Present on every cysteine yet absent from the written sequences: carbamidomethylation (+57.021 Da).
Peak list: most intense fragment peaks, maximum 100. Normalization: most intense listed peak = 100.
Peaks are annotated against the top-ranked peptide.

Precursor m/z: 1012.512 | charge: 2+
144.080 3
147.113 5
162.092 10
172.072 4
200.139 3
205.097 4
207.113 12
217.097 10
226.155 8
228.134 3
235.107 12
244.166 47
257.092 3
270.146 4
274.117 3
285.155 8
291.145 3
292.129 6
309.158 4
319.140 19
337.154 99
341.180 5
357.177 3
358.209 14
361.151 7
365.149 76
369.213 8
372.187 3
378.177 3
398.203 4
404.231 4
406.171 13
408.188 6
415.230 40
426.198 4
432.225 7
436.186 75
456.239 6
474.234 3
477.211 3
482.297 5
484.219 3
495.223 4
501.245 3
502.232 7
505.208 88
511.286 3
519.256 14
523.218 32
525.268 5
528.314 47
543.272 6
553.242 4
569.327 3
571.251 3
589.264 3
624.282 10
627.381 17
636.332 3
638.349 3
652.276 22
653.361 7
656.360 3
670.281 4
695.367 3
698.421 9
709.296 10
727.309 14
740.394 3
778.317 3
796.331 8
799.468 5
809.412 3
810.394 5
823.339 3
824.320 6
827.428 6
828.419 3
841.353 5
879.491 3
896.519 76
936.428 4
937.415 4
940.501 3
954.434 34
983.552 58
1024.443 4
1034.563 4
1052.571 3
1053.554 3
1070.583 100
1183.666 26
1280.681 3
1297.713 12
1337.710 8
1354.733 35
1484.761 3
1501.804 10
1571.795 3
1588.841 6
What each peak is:
y1+: 147.113
int GN: 172.072
int NL-CO: 200.139
int FG: 205.097
int FS-CO: 207.113
int FS-H2O: 217.097
y2-H2O+: 226.155
int NL: 228.134
int FS: 235.107
y2+: 244.166
int PTA: 270.146
int GNL: 285.155
int FGN: 319.140
y3-NH3+: 341.180
int SPTA: 357.177
y3+: 358.209
int GNLS: 372.187
y4-NH3+: 398.203
b3+: 408.188
y4+: 415.230
int FGNL: 432.225
int PTAIV: 482.297
a4+: 495.223
b4-H2O+: 505.208
b4+: 523.218
y6+: 627.381
b5-H2O+: 652.276
b5+: 670.281
y7+: 698.421
b6-H2O+: 709.296
b6+: 727.309
y8+: 799.468
b7-H2O+: 823.339
b7-NH3+: 824.320
b7+: 841.353
y9-NH3+: 879.491
y9+: 896.519
b8-H2O+: 936.428
b8-NH3+: 937.415
b8+: 954.434
y10+: 983.552
b9-NH3+: 1024.443
y11-H2O+: 1052.571
y11-NH3+: 1053.554
y11+: 1070.583
y12+: 1183.666
y13-NH3+: 1280.681
y13+: 1297.713
y14-NH3+: 1337.710
y14+: 1354.733
y15-NH3+: 1484.761
y15+: 1501.804
Candidate: (+26)-FFSDFGNLSSPTAIVGNPK [low] or (+26)-FFSDFGNLSSPTAVIGNPK [very low]
Observed mass: 2023.009 Da

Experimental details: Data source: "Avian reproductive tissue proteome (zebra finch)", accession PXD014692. The sample material stems from Taeniopygia guttata. Sample conditions: run type: fraction series; extract: RIPA buffer protein extract, SDS-PAGE in-gel tryptic digest. Peptides were produced with trypsin as the protease. Measured on Q Exactive (HCD).